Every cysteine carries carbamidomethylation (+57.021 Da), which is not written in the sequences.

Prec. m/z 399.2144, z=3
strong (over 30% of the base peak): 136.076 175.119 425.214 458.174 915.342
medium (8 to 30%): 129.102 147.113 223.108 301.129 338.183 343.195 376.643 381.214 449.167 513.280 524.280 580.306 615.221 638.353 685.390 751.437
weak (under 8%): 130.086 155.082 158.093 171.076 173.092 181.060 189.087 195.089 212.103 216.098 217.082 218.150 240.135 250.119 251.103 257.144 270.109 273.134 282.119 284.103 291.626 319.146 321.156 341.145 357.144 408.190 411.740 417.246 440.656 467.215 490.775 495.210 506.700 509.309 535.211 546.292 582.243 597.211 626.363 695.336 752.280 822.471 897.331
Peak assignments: [(129.102, "y1-H2O"), (130.086, "y1-NH3"), (136.076, "Imm-Y"), (147.113, "y1"), (216.098, "b2"), (218.150, "y2"), (357.144, "b4-NH3"), (381.214, "y3"), (411.740, "y7++"), (490.775, "y9++"), (509.309, "y4"), (546.292, "y10-NH3++"), (638.353, "y5"), (751.437, "y6"), (822.471, "y7")]
Proposed peptide: SQGTALEKYAK, firm, 99%
Formula: C52H86N14O18
Explained intensity: 21%
Protein: Malate dehydrogenase, cytoplasmic (Mdh1, P14152)
Protein positions: 111-121
Stretches of unproven order: S1-Q2, G3-T4

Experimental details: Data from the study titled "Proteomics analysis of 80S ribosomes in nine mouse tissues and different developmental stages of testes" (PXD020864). The biological material was derived from Mus musculus. Sample details: material: brain; time: adult; extract: 80S ribosome (monosome) proteins. The enzyme used for digestion was trypsin. Acquisition details: instrument Orbitrap Fusion Lumos, fragmentation HCD.